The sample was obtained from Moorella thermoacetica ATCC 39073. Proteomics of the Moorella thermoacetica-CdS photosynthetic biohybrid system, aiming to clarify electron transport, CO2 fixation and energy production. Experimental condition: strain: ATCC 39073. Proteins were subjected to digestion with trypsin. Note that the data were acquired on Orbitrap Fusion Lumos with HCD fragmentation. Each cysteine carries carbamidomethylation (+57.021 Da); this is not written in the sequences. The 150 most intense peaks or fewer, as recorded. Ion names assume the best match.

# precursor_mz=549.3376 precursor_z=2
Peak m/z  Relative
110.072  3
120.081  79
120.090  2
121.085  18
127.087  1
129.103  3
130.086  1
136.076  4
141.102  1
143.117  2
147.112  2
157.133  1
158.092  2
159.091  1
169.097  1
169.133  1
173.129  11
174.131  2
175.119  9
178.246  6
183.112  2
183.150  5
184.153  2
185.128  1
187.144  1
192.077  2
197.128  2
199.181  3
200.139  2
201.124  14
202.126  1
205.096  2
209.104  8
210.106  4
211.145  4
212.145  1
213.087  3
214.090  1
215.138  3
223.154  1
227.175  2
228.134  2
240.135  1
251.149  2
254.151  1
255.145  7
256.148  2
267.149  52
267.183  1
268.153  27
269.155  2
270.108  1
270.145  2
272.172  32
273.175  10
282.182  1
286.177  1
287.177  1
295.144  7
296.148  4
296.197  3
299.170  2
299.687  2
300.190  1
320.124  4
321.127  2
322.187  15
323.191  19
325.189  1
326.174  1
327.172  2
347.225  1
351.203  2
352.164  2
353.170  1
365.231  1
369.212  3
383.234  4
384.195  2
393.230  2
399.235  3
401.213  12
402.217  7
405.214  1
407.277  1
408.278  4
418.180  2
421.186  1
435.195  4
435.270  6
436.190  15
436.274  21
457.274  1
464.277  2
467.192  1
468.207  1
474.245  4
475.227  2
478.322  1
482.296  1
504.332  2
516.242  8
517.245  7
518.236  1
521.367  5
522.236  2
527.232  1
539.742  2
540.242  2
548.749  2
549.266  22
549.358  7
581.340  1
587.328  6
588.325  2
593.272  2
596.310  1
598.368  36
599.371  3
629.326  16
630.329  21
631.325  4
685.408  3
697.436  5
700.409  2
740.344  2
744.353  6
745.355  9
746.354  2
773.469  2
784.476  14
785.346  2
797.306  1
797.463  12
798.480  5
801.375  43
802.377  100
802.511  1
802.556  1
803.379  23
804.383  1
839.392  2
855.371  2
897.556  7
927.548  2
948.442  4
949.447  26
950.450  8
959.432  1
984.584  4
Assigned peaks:
158.092 y1-17
173.129 a2
174.131 a2+i
175.119 y1
183.112 b2-18
201.124 b2
202.126 b2+i
296.197 b3-18
299.687 y5^2
300.190 y5^2+i
482.296 b5-18
581.340 y5-17
598.368 y5
599.371 y5+i
697.436 y6
784.476 y7
897.556 y8
984.584 y9
Peptide candidates:
#1 LSLSVPVQVR (probable)
Modifications: none
Monoisotopic mass: 1096.6604 Da
Mass error: +0.2 ppm
Explained intensity: 12%
Cleavages seen: 6 of 9
Measured neutral mass: 1096.661 Da
Order taken from the database: P6-V9
Likely also present: FFGDLDEPR, 2+, precursor 548.26. Ions: y2 272.172, b2 295.144, b3 352.164, y3 401.213, b4 467.192, y4 516.242, y5 629.326, y6 744.353, y7 801.375, y8 948.442